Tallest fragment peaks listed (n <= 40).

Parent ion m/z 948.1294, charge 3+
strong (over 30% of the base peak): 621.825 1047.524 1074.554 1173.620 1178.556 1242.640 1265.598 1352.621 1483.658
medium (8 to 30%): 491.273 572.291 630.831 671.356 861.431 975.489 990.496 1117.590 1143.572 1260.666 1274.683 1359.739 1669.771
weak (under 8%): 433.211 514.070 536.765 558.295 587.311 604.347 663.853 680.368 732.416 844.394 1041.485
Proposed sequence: LGFDEGKDIVVSVMSSMGEEQIC[Propionamide]AVK
Assignment confidence: leaning
Runners-up: none in contention
Measured neutral mass: 2841.366 Da
Fragment assignments:
433.211  b4
491.273  y4
587.311  b11++
604.347  y5
621.825  b12-H2O++
630.831  b12++
671.356  b13-H2O++
680.368  b13++
732.416  y6
844.394  b8-H2O
975.489  b9
990.496  y8
1047.524  y9
1074.554  b10
1173.620  b11
1178.556  y10
1242.640  b12-H2O
1260.666  b12
1265.598  y11
1352.621  y12
1359.739  b13
1483.658  y13
1669.771  y15

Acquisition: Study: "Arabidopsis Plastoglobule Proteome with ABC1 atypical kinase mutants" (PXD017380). Material from Arabidopsis thaliana was analysed. Recorded for this sample: strain: Col-0; time: 2.5 weeks growth; medium: soil, 16 hour photoperiod. The enzyme used for digestion was trypsin. What were the spectra measured on? Q Exactive.